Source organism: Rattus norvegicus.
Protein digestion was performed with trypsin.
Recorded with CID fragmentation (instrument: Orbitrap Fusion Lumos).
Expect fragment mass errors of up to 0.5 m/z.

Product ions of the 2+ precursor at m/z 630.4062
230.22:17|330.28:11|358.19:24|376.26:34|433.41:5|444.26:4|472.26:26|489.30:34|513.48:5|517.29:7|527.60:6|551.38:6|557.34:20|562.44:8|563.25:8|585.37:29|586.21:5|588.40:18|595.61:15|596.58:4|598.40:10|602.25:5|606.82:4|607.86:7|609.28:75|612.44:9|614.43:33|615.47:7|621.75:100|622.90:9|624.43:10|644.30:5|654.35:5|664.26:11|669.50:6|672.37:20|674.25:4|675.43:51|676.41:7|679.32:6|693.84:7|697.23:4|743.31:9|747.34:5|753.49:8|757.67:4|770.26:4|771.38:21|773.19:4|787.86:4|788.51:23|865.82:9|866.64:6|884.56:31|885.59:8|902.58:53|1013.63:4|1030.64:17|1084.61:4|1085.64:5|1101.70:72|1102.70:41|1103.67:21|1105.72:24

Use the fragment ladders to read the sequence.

The precursor appears at m/z 630.4062 with charge 2+; its neutral mass is 1258.798 Da.

y series, C-terminal end first, starting from the mass of water plus a proton (19.018):
y1 376.26: +357.24 = K(+229.16)
y2 489.30: +113.04 = L/I
y3 588.40: +99.10 = V
y4 675.43: +87.03 = S
y5 788.51: +113.08 = L/I
y6 902.58: +114.07 = N
The last y ion falls 357.23 short of MH+, which corresponds to Q with the terminal +229.16

The b ions, taken from the N-terminus, build up from a proton (1.007):
b1 358.19: +357.18 = Q with the terminal +229.16
b2 472.26: +114.07 = N
b3 585.37: +113.11 = L/I
b4 672.37: +87.00 = S
b5 771.38: +99.01 = V
b6 884.56: +113.18 = L/I
(MH+ - H2O) less the final b ion: 357.23 = K(+229.16)

Answer: the peptide is [TMT6plex]-QNLSVLK[TMT6plex], with calculated mass 1258.801 Da. Caveat: nothing in these steps tells L from I.

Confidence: very high, 99%
Fragment ions:
330.28 → a1+
358.19 → b1+
376.26 → y1+
444.26 → a2+
472.26 → b2+
489.30 → y2+
557.34 → a3+
585.37 → b3+
586.21 → b3+ iso1
588.40 → y3+
621.75 → precursor-H2O++
654.35 → b4-H2O+
672.37 → b4+
675.43 → y4+
676.41 → y4+ iso1
753.49 → b5-H2O+
771.38 → b5+
788.51 → y5+
884.56 → b6+
902.58 → y6+